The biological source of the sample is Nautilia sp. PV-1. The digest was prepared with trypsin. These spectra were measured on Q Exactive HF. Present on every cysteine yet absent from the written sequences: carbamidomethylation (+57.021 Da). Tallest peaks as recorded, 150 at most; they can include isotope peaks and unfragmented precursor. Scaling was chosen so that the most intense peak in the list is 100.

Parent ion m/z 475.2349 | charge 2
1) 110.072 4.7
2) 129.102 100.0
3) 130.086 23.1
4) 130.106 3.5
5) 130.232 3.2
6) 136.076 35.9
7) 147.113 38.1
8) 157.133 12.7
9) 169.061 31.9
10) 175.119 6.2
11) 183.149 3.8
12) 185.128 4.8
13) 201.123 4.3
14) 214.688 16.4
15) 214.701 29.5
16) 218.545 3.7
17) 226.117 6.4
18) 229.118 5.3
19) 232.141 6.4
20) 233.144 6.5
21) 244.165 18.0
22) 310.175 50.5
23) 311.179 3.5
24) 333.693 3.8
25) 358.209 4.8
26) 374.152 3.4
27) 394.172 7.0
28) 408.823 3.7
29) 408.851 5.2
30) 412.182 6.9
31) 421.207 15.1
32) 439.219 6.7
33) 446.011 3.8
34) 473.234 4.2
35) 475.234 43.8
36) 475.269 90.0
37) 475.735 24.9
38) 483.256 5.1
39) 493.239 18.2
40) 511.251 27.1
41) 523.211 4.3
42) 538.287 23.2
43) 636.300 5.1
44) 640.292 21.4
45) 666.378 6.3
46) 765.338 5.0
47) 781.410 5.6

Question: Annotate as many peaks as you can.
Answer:
m/z 129.102: y1-H2O
m/z 130.086: y1-NH3
m/z 130.106: y1-H2O isotope
m/z 136.076: immonium Y
m/z 147.113: y1
m/z 157.133: a2
m/z 185.128: b2
m/z 244.165: y2
m/z 358.209: y3
m/z 473.234: y4
m/z 475.234: parent 2+
m/z 475.735: parent 2+ isotope
m/z 636.300: y5
m/z 765.338: y6

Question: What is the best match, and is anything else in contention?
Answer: IAEYDNPK (0.99)

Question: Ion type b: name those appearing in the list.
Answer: b2.